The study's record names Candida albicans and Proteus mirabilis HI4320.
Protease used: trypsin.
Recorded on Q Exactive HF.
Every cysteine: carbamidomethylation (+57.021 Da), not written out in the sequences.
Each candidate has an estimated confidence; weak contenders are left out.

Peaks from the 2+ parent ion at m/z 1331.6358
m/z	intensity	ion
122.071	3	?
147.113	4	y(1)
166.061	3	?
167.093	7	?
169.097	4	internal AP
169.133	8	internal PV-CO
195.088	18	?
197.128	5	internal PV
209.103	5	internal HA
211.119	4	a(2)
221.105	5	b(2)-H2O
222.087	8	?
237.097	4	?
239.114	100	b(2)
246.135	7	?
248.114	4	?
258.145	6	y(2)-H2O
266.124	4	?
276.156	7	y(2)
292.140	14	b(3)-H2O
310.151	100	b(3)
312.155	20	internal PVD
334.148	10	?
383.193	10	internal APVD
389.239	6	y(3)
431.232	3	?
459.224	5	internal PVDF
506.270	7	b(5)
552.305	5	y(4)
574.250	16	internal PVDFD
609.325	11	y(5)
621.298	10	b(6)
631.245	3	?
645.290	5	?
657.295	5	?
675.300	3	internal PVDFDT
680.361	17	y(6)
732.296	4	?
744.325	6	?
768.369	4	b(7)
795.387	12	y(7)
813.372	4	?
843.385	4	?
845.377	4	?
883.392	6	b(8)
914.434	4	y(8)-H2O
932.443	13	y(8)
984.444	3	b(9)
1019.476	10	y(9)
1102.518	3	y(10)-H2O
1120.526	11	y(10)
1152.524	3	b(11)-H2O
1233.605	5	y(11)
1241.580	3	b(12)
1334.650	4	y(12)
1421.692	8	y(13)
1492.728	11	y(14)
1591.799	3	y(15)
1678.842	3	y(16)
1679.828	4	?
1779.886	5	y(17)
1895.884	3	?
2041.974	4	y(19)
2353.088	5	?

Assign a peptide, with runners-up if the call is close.
- THAPVDFDTSVASTITSHDAGYIEK | almost certain, 99%

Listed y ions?
y1, y2, y3, y4, y5, y6, y7, y8, y9, y10, y11, y12, y13, y14, y15, y16, y17 and y19.